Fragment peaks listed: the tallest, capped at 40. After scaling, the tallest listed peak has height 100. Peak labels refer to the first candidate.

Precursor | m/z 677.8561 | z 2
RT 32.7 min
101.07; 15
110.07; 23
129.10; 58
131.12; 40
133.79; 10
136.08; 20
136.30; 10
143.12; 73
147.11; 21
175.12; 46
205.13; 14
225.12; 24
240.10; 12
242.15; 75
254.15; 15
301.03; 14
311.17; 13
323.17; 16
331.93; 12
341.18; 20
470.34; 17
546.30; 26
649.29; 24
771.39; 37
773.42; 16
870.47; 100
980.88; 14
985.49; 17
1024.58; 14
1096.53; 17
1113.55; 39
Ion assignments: y1 +R at 175.12, y6 at 546.30, y9 +AGV at 773.42, y10 +P at 870.47, y11 +D at 985.49, b2 +IQ at 242.15, y12-17 at 1096.53, b2-17 at 225.12, imm. Q at 101.07
Peptide call: IQQDPAGVAAATGR
Posterior probability: 0.90
Alternatives: none close
Modifications: none | Formula: C56H95N19O20 | Theoretical neutral mass: 1353.7001 Da | Error: -1.8 ppm | Cleavages seen: 6 of 13 | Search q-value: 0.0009 | From protein: Ribulose bisphosphate carboxylase-like protein (RuBisCO type IV-like protein) (rlp, A0A0K2G8H0) | Position in protein: 365-378 | Species: Nitrospira moscoviensis | Order not shown by the fragments: I1-Q2, A6-V8, A9-G13

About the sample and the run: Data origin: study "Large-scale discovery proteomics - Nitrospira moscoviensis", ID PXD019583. The origin of the sample is Nitrospira moscoviensis. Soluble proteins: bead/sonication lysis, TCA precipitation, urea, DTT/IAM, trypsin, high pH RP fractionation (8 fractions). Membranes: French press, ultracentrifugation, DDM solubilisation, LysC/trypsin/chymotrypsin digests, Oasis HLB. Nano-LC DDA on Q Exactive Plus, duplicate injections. Experimental condition: run type: fraction series; strain: M-1; genome: NZ_CP011801.1; material: cells; medium: NOB mineral salts medium with nitrite; setting: membrane bioreactor, steady state; extract: soluble protein fraction, high pH reversed-phase fractionated; fraction: high pH fraction 3. Digestion protease: trypsin.